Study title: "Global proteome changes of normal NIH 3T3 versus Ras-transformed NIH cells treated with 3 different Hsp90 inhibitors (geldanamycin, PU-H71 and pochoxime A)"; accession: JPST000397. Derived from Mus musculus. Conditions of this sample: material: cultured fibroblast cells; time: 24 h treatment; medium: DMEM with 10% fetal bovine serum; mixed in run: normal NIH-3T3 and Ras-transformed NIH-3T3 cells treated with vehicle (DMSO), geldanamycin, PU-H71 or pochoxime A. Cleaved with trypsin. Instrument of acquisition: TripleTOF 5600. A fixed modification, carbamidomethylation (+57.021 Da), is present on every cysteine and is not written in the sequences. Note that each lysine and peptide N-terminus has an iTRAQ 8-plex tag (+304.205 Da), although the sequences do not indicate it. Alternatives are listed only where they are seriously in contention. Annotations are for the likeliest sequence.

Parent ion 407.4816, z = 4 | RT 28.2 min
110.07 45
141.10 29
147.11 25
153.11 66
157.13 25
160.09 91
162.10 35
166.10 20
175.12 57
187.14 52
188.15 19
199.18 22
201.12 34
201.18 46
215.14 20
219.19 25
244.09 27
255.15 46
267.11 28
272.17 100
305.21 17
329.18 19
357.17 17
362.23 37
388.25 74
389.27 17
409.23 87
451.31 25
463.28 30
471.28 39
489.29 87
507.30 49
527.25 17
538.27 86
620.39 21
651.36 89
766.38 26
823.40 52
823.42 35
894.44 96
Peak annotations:
y1 +R	175.12
y2 +P	272.17
y3 +H	409.23
y4 +E	538.27
y5 +I	651.36
y6 +D	766.38
y7 +G	823.40
y8 +A	894.44
b2 +TT	507.30
b3 +L	620.39
y2-NH3	255.15
b2-H2O	489.29
internal-TL-CO	187.14
internal-TL	215.14
internal-AGD	244.09
internal-EH	267.11
internal-LAGD	357.17
immonium H	110.07
Sequence: TTLLAGDIEHPR (0.99)
Molecular formula: C64[13C]7H119N20[15N]O22
Calculated monoisotopic mass: 1625.9044 Da
Cleavages seen: 10 of 11
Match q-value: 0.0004
Organism: Mus musculus
Order taken from the database: T1-T2